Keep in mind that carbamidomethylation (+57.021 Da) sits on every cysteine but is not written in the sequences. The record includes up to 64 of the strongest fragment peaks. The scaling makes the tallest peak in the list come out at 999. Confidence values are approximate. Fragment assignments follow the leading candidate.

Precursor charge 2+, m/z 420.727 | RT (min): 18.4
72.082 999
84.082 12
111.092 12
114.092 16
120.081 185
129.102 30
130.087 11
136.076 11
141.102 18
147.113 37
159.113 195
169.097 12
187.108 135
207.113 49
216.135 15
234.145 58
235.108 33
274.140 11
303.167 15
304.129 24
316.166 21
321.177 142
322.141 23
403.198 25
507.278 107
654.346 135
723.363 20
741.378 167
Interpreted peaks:
- 72.082: immonium V
- 84.082: immonium K-NH3
- 120.081: immonium F
- 129.102: y1-H2O
- 130.087: y1-NH3
- 147.113: y1
- 159.113: a2
- 169.097: b2-H2O
- 187.108: b2
- 207.113: int(SF-CO)
- 216.135: y2-H2O
- 234.145: y2
- 235.108: int(SF)
- 274.140: int(SVS)
- 303.167: y3-H2O
- 304.129: int(SFS-H2O)
- 316.166: b3-H2O
- 321.177: y3
- 322.141: int(SFS)
- 403.198: b4-H2O
- 507.278: y5
- 654.346: y6
- 723.363: y7-H2O
- 741.378: y7
First choice: VSFSVSSK
Confidence: 0.99
Could also be: -
PTMs: none | Chemical formula: C37H61N9O13 | Explained intensity: 98% | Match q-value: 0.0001 | Protein: Lipoprotein (MXAN_7199, Q1CWB1)

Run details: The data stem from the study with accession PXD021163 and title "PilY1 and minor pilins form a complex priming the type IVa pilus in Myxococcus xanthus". Material from Myxococcus xanthus DK 1622 was analysed. Sample details: strain: DK1622 derivative. Enzymatic digestion was performed using trypsin. Data acquired on Q Exactive.